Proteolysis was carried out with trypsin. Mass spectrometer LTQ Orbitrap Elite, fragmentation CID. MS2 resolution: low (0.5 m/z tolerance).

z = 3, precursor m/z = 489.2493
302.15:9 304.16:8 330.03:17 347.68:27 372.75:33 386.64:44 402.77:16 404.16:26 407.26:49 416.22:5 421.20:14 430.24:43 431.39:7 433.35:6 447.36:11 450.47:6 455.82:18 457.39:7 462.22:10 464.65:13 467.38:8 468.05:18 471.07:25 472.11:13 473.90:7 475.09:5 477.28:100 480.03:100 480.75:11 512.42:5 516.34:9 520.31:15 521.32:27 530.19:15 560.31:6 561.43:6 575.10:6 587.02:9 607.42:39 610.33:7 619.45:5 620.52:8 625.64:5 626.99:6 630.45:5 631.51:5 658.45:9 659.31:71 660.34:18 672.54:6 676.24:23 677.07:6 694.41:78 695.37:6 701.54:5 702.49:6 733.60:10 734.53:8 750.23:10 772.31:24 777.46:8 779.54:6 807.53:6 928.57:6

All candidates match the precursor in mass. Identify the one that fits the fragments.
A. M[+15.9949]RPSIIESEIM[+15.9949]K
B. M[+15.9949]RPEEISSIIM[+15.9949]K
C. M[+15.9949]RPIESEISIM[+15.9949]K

Answer B: M[+15.9949]RPEEISSIIM[+15.9949]K. b and y ion matches: 6 for A, 16 for B and 7 for C.

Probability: 0.99
Ion assignments: {"694.41": "y6", "659.31": "b5", "407.26": "y3", "386.64": "b6^2", "430.24": "b7^2", "607.42": "y5", "521.32": "b9-18^2", "347.68": "y6^2", "404.16": "y7^2", "772.31": "b6", "520.31": "y4", "530.19": "b4 or b9^2", "421.20": "b7-18^2", "587.02": "b10^2", "304.16": "b2", "473.90": "b8^2", "695.37": "y6+i", "807.53": "y7"}